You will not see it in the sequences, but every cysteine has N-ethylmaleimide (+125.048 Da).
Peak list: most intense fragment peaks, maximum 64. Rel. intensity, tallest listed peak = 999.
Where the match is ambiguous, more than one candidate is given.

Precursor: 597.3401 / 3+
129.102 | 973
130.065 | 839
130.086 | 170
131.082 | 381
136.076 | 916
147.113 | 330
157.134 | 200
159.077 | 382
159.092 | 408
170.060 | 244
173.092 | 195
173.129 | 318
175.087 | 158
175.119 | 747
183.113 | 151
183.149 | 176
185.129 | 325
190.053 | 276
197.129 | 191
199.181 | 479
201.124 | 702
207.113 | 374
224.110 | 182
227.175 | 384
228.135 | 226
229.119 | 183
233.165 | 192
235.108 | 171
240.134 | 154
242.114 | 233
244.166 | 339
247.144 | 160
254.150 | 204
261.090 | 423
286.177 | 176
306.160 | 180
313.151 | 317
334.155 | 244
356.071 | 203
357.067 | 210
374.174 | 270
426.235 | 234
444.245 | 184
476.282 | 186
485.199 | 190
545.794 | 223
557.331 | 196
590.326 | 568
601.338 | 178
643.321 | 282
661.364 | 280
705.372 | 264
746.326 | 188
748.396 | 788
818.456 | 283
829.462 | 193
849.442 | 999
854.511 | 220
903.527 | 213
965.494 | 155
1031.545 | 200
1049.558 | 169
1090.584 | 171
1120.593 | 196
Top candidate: SATALILASLTSANSTIR
Confidence: 0.99
PTMs: none
Formula: C76H136N22O27
Theoretical neutral mass: 1788.9945 Da
Precursor error: +2.2 ppm
Matched intensity: 31%
Backbone bonds with an ion: 11 of 17
Organism: Drosophila melanogaster
Residues whose order the peaks leave open: S1-A2, T3-L5, S9-L10, S15-I17
Assigned peaks: 849.44 y8, 748.40 y7, 175.12 y1, 590.33 y5, 159.08 b2, 131.08 a2, 313.15 b4-H2O, 661.36 y6, 426.24 b5-H2O, 242.11 b3-H2O, 1031.55 y10-H2O, 557.33 b6, 1120.59 y11, 476.28 y4, 444.25 b5, 286.18 internal TAL, 1049.56 y10

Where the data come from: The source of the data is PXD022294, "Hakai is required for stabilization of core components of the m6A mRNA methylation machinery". This one is from Drosophila melanogaster. Sample details: strain: S2R+; material: cells; genotype: control knockdown (lacZ dsRNA). Digestion of the proteins employed trypsin. Fragmentation was carried out by HCD, with Q Exactive Plus as the instrument.